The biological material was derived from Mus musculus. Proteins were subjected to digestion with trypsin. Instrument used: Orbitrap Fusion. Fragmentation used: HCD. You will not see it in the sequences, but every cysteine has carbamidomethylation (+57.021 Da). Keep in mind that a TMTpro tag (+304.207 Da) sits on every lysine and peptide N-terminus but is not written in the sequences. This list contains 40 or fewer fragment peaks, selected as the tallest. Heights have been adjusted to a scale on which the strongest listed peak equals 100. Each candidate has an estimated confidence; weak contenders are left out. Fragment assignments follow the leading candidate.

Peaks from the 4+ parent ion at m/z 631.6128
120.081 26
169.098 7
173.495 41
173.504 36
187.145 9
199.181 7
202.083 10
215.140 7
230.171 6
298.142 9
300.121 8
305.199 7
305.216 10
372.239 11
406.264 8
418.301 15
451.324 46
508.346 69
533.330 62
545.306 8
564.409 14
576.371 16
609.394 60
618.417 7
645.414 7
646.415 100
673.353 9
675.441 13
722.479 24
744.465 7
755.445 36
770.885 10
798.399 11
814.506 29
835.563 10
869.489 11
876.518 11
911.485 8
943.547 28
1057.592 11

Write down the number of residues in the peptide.
Its length is 18 residues.

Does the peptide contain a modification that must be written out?
No, none.

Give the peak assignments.
- y1 +K, 451.324
- y2 +G, 508.346
- y3 +T, 609.394
- y3++, 305.199
- y4 +I, 722.479
- y5 +I, 835.563
- b1 +I, 418.301
- b2 +D, 533.330
- b3 +L, 646.415
- b5 +PA, 814.506
- b6 +E, 943.547
- b7 +N, 1057.592
- a3, 618.417
- internal PA, 169.098
- internal TI-CO, 187.145
- internal NS, 202.083
- internal TI, 215.140
- internal PAE, 298.142
- whole tag, 305.216

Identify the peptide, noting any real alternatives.
IDLPAENSNSETIIITGK
Posterior probability: 0.99
Likely also present: TIGVSNFNPLQIER, 3+, precursor 631.36. Ions: y4 545.306, b3 576.371, b4 675.441, y6 755.445, y7 869.489, b6 876.518